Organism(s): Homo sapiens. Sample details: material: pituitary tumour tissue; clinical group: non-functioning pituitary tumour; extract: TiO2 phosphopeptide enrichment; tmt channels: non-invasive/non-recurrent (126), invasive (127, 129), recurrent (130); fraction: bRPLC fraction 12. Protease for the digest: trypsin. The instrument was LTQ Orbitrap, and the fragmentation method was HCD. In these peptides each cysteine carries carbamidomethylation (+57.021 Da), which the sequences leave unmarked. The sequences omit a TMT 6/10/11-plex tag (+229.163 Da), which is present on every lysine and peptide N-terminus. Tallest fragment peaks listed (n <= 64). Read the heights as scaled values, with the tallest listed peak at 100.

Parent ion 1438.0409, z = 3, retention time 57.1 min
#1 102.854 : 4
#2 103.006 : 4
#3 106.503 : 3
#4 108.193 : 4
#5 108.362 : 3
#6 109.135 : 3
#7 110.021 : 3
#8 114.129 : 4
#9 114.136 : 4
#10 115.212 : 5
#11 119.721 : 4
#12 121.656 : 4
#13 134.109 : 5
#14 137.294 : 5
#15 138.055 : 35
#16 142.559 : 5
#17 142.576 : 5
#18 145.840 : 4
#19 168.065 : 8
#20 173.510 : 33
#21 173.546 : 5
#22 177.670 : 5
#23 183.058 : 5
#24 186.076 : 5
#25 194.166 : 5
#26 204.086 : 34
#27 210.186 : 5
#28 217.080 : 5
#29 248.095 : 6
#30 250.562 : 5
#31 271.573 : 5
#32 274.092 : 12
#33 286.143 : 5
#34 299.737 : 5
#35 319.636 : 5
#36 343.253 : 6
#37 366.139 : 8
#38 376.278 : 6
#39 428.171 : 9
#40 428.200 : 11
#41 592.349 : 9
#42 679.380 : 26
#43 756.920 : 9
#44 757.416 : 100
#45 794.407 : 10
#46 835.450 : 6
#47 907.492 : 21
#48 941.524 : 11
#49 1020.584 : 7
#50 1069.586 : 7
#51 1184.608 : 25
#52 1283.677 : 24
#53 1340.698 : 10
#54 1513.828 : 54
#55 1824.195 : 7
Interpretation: IVEGQGQGADVGPSADEVNNNTCSAVPPEGLLLDSSEK [90%]
Modified residues: only the fixed ones | Molecular formula: C175[13C]8H297N47[15N]2O68S | Error: -4.9 ppm | Share of listed intensity explained: 51% | Bonds covered: 13 of 37 | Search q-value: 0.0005 | Source protein: Kinesin-like protein KIF1A (KIF1A, Q12756) | Position in protein: 943-980 | Species: Homo sapiens | Stretches of unproven order: V2-Q7, G8-A9, P13-V26, P27-L31, S36-E37
Fragment ions:
int SE: 217.08
b(1): 343.25
y(1): 376.28
y(3): 592.35
y(4): 679.38
y(12)^2: 757.42
y(5): 794.41
y(6): 907.49
b(7): 941.52
y(7): 1020.58
b(9): 1069.59
b(10): 1184.61
b(11): 1283.68
b(12): 1340.70
y(12): 1513.83